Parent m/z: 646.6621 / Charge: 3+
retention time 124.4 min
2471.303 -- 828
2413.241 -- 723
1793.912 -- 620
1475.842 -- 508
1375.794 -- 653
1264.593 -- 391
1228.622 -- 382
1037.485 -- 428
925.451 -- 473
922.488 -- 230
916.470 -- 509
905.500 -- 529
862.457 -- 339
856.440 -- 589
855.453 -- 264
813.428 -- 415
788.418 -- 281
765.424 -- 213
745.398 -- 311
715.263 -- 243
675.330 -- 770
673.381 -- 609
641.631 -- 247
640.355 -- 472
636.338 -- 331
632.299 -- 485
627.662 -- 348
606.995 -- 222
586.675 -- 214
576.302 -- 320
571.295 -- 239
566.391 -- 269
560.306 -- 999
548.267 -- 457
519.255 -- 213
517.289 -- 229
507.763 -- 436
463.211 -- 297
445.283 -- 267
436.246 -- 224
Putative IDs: no peptide assigned
Precursor neutral mass: 1936.964 Da

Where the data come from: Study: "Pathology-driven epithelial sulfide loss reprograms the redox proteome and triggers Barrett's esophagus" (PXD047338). The sample comes from Homo sapiens. Sample conditions: material: esophageal biopsy. Digest: trypsin. Instrument = timsTOF Pro 2.